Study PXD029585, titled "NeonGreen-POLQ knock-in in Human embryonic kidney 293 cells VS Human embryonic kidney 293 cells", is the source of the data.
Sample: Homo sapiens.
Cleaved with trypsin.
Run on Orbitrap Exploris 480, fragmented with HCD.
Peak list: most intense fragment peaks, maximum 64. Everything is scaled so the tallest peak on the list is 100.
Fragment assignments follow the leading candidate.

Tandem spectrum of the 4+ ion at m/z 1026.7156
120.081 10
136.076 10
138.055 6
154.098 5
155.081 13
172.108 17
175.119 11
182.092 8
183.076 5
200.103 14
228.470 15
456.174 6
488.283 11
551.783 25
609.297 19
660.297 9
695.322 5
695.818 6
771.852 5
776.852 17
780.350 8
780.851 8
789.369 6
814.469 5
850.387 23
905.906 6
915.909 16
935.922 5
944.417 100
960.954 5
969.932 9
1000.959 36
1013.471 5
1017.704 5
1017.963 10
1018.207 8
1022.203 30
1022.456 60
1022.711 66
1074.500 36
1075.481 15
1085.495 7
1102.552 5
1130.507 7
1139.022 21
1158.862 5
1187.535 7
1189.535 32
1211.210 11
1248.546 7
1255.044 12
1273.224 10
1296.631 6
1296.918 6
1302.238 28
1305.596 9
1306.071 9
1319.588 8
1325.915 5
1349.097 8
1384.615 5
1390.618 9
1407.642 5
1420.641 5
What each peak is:
175.119,y1 +R
488.283,y4 +ELA
1102.552,y9
551.783,y9++
609.297,y10++ +D
776.852,y13++ +GYD
850.387,y14++ +F
915.909,y15++ +M
944.417,y16++ +G
1000.959,y17++ +L
1074.500,y18++ +F
1139.022,y19++ +E
1189.535,y20++ +T
1255.044,y21++ +M
1305.596,y22++ +T
1349.097,y23++ +S
1384.615,y24++ +A
1187.535,y31+++
1211.210,y32+++ +A
1273.224,y34+++ +GE
1302.238,y35+++ +S
1325.915,y36+++ +A
200.103,b2 +QA
1407.642,b14
1130.507,y19-NH3++
182.092,b2-H2O
183.076,b2-NH3
456.174,b5-NH3
1085.495,b11-NH3
1248.546,b12-NH3
1319.588,b13-NH3
660.297,b13-NH3++
1390.618,b14-NH3
695.322,b14-H2O++
695.818,b14-NH3++
789.369,b16-H2O++
905.906,b18-NH3++
969.932,b19-H2O++
172.108,a2
1022.203,precursor-H2O++++
1022.456,precursor-NH3++++
120.081,F immonium
136.076,Y immonium
1022.711,precursor-NH3++++ isotope
Peptide call: QASGEASSLRDYAASTMTEFLGMFGYDDQNTRDELAR
Estimated probability: 99%
Could also be: nothing close
Mods: none
Theoretical neutral mass: 4102.8273 Da
Precursor mass error: +1.5 ppm
Intensity explained: 84%
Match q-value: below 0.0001
Source protein: Zinc finger protein castor homolog 1 (CASZ1, Q86V15)
Residues: 166-202
Species: Homo sapiens
Neutral mass: 4102.833 Da